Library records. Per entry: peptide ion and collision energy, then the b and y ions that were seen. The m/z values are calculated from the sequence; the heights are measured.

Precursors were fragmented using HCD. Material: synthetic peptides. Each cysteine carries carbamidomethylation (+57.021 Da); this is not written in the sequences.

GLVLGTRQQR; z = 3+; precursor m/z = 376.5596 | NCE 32
171.113(185) b2, 175.119(161) y1, 270.181(55) b3
294.172(12) y4^2+, 303.178(34) y2, 344.696(24) y5^2+
373.207(451) y6^2+, 429.749(910) y7^2+, 431.236(75) y3
479.283(999) y8^2+, 535.825(6) y9^2+, 688.385(3) y5
745.406(12) y6, 858.490(3) y7

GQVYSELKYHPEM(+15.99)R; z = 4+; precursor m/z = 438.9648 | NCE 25
175.119(8) y1, 186.087(523) b2, 274.628(296) y4^2+
285.156(52) b3, 322.154(46) y2, 363.855(104) y8^3+
406.869(6) y9^3+, 424.690(49) y6^2+, 435.880(237) y10^3+
451.197(21) y3, 488.737(110) y7^2+, 490.234(941) y11^3+
523.257(983) y12^3+, 526.913(11) b13^3+, 545.279(162) y8^2+
548.250(201) y4, 603.301(11) b10^2+, 609.800(131) y9^2+
653.316(999) y10^2+, 685.309(59) y5, 734.848(315) y11^2+
784.382(22) y12^2+, 848.372(60) y6, 976.467(9) y7

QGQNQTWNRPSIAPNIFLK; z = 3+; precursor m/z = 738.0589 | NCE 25
147.113(277) y1, 186.087(216) b2, 204.136(50) y3^2+
260.197(228) y2, 314.146(144) b3, 366.226(112) y6^2+
407.265(124) y3, 428.189(175) b4, 550.329(85) y10^2+
557.263(73) b9^2+, 628.380(304) y11^2+, 685.401(739) y12^2+
731.445(331) y6, 741.366(81) b13^2+, 778.441(864) y13^2+
828.965(999) y14^2+, 892.994(404) y15^2+, 903.456(133) b16^2+
950.015(639) y16^2+, 1014.045(172) y17^2+, 1042.555(229) y18^2+
1099.651(308) y10

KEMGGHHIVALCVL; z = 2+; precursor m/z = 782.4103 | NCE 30
132.102(37) y1, 231.170(180) y2, 258.145(28) b2
389.177(241) b7^2+, 389.185(241) b3, 391.201(215) y3
445.719(328) b8^2+, 495.253(480) b9^2+, 503.228(19) b5
504.285(20) y4, 530.771(999) b10^2+, 587.313(693) b11^2+
640.287(135) b6, 653.842(162) y12^2+, 667.329(835) b12^2+
674.391(25) y6, 716.863(353) b13^2+, 777.346(212) b7
890.430(300) b8, 924.534(23) y8, 989.499(345) b9
1060.536(269) b10, 1173.620(323) b11, 1175.635(29) y11
1306.676(33) y12, 1333.650(69) b12

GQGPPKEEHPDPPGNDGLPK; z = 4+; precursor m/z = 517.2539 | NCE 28
147.113(284) y1, 186.087(310) b2, 244.166(793) y2
357.250(147) y3, 391.516(113) b11^3+, 414.271(376) y4
447.738(176) y9^2+, 480.730(145) b9^2+, 513.239(840) b15^3+
529.298(458) y5, 586.770(916) b11^2+, 608.283(151) b18^3+
627.643(315) y18^3+, 635.297(999) b12^2+, 643.341(254) y6
700.362(258) y7, 712.334(526) b14^2+, 769.355(202) b15^2+
1172.533(120) b11

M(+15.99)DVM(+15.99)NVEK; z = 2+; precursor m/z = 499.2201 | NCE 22
147.113(712) y1, 263.070(637) b2, 276.155(400) y2
362.138(412) b3, 368.189(45) y6^2+, 375.224(102) y3
425.702(50) y7^2+, 489.267(362) y4, 509.173(105) b4
636.302(999) y5, 722.285(194) b6, 735.371(699) y6
850.398(483) y7, 851.327(203) b7

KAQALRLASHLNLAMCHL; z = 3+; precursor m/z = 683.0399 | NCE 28
110.071(999) immonium H, 132.102(300) y1, 200.139(103) b2
269.161(813) y2, 429.191(225) y3, 538.820(716) b10^2+
560.232(148) y4, 631.269(233) y5, 652.383(551) b12^2+
708.925(427) b13^2+, 744.444(711) b14^2+, 809.964(486) b15^2+
858.396(453) y7, 860.461(204) y15^2+, 889.979(593) b16^2+
924.490(320) y16^2+, 960.009(775) y17^2+, 971.480(210) y8

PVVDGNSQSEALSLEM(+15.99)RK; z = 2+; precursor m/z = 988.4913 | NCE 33
197.128(999) b2, 296.197(163) b3, 411.224(309) b4
450.249(197) y3, 579.292(202) y4, 779.408(242) y6
783.383(153) y14^2+, 890.431(193) y16^2+, 963.529(179) y8
1179.604(218) y10, 1394.694(150) y12, 1565.759(156) y14
1680.786(191) y15